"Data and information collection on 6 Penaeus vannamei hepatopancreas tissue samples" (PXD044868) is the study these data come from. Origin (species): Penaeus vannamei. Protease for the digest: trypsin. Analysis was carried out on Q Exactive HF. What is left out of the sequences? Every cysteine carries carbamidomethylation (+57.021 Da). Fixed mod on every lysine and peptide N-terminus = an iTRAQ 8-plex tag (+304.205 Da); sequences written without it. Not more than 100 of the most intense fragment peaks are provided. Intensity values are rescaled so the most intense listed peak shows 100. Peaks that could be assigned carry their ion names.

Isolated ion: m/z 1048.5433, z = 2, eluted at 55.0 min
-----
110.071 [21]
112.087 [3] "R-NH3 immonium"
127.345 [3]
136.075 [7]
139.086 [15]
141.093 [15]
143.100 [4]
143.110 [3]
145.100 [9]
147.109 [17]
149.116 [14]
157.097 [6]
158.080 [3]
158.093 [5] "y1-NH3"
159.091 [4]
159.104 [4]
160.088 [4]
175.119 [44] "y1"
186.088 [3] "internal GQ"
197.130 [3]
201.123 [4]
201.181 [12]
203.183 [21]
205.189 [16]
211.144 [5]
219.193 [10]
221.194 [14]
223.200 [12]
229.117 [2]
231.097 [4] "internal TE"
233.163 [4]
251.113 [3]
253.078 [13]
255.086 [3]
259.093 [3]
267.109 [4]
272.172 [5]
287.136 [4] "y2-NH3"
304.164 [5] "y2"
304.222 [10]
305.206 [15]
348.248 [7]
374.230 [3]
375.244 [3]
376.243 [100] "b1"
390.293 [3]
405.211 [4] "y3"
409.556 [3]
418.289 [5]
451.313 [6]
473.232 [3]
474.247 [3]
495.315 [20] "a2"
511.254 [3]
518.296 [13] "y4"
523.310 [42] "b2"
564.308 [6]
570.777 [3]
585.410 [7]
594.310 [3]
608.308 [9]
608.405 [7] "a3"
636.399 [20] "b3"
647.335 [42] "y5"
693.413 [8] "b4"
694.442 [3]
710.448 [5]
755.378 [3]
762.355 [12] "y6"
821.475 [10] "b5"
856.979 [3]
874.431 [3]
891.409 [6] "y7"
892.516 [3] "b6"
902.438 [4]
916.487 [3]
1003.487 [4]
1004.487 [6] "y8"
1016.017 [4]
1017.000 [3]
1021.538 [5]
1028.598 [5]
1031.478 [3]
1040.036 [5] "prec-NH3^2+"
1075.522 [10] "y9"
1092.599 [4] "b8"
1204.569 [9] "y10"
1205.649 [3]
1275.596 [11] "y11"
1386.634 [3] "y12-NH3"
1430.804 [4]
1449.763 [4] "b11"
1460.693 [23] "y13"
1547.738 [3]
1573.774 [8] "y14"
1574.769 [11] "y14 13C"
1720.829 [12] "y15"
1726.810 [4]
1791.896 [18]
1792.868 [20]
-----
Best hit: AFLGQAEALEDELTER
Certainty: confident, 99%
Close rivals: none in contention
Modified residues: only the fixed ones
Elemental formula: C84[13C]7H146N23[15N]O32
Monoisotopic mass: 2095.0740 Da
Bonds covered: 15 of 15
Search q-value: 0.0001
From protein: DUF885 domain-containing protein (C7M84_006195, A0A423TFI1)
Residues: 75-90
Organism: Penaeus vannamei
Order not fixed by the main ion series: none